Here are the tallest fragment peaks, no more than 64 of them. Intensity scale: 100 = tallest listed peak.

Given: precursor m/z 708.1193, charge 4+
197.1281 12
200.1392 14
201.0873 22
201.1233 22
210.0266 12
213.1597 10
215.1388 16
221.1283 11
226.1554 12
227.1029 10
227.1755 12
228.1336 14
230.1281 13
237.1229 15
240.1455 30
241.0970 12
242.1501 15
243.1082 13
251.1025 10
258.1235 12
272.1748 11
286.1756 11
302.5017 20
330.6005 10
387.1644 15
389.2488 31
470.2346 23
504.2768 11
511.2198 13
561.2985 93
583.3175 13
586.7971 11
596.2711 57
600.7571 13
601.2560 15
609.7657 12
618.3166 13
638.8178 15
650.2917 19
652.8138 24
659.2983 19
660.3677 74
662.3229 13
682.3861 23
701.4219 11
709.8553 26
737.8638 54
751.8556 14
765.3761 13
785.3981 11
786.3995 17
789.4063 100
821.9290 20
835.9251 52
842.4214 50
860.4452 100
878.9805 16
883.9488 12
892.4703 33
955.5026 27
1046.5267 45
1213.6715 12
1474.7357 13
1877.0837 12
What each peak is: 197.1281 is internal-PV, 201.0873 is internal-AE, 213.1597 is internal-VI, 215.1388 is internal-TI, 227.1029 is internal-PE, 227.1755 is internal-IL, 230.1281 is internal-WA-CO, 258.1235 is internal-WA, 387.1644 is internal-WAE, 389.2488 is y3, 504.2768 is y4, 511.2198 is b8++, 561.2985 is y5, 596.2711 is b10++, 652.8138 is b11++, 660.3677 is y6, 737.8638 is b13++, 786.3995 is b14++, 789.4063 is y7, 835.9251 is b15++, 860.4452 is y8, 883.9488 is b16-NH3++, 892.4703 is b16++, 1046.5267 is y9, 1474.7357 is b13
Candidate: ERGPEEEH[+57.0215]LGILGPVIWAEVGDTIR, probability 0.30; else ERGPEEE[+57.0215]HLGILGPVIWAEVGDTIR, probability 0.10; else E[+57.0215]RGPEEEHLGILGPVIWAEVGDTIR, probability 0.10; else ERGPEE[+57.0215]EHLGILGPVIWAEVGDTIR, probability 0.10
Precursor neutral mass: 2828.448 Da

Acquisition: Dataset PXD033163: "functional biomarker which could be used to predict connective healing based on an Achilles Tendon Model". The sample comes from Homo sapiens. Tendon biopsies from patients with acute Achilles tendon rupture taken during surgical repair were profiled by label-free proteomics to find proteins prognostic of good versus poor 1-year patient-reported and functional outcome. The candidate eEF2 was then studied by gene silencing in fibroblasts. Sample details: material: Achilles tendon biopsy; clinical group: acute Achilles tendon rupture; method: C18 nanoLC, Q Exactive HF, data-dependent HCD. For digestion, trypsin was used. Fragmentation technique: HCD.